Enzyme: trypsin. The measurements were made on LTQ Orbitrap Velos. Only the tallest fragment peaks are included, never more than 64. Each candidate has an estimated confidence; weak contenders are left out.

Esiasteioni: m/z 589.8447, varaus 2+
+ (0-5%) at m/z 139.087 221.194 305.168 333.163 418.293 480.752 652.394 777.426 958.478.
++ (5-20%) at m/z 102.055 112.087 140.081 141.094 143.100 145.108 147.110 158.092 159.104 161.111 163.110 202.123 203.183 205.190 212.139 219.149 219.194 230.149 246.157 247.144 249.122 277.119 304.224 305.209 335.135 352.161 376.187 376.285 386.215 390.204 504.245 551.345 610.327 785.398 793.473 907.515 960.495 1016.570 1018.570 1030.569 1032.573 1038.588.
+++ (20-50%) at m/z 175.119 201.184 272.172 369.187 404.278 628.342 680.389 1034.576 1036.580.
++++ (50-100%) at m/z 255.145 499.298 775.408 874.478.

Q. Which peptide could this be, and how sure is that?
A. (+304.21)-VFELNPR
Reliability: 0.99
Other possibilities: none close

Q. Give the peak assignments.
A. 175.119 -> y1, 272.172 -> y2, 386.215 -> y3, 499.298 -> y4, 628.342 -> y5, 775.408 -> y6, 404.278 -> b1, 551.345 -> b2, 680.389 -> b3, 793.473 -> b4, 907.515 -> b5, 158.092 -> y1-NH3, 255.145 -> y2-NH3, 369.187 -> y3-NH3, 610.327 -> y5-H2O, 376.285 -> a1, 652.394 -> a3, 249.122 -> int FE-CO, 277.119 -> int FE, 390.204 -> int FEL, 504.245 -> int FELN, 102.055 -> imm E, 112.087 -> imm R-NH3

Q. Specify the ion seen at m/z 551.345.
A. Identity of m/z 551.345: b2 - the first 2 residues (VF), charge 1+.